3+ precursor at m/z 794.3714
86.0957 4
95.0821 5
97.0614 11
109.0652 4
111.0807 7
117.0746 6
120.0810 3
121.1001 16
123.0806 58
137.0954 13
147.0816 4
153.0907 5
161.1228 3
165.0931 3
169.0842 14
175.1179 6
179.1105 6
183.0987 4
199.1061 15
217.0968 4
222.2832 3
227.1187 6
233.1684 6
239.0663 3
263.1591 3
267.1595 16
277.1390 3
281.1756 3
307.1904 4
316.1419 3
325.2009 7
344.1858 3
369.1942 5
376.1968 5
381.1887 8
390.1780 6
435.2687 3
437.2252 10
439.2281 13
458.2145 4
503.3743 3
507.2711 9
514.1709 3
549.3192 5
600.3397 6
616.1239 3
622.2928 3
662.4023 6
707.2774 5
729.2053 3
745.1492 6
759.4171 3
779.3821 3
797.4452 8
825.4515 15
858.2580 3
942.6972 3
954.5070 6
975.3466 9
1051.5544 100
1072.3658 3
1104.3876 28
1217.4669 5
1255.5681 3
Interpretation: VFIM(ox)DSC(triox)DELIPEYLNFIR
Est. probability: 0.85
Next best: anything else - 0.15
Calculated monoisotopic mass: 2380.0967 Da | Precursor mass error: -1.8 ppm | Intensity explained: 37% | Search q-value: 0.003 | Protein match: Heat shock protein HSP 90-beta (HSP90AB1, P08238) | Residues: 360-378 | Organism: Homo sapiens | Precursor neutral mass: 2380.092 Da
Peak annotations: 1051.5544: y8+; 1104.3876: b9+; 825.4515: y6+; 975.3466: b8+; 507.2711: b4+; 175.1179: y1+; 954.5070: y7+; 662.4023: y5+; 1217.4669: b10+; 549.3192: y4+; 86.0957: immonium L/I; 622.2928: b5+; 120.0810: immonium F; 435.2687: y3+

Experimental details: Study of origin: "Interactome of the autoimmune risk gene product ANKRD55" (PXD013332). The sample was prepared from Homo sapiens. Conditions of this sample: strain: HEK293; material: cells; genotype: overexpression of FLAG-ANKRD55 isoform 001; extract: total protein extract, FLAG immunoprecipitate; method: nanoLC-MS/MS, LTQ Orbitrap XL, DDA CID. The protein sample was treated with trypsin for digestion. Fragmentation used: CID.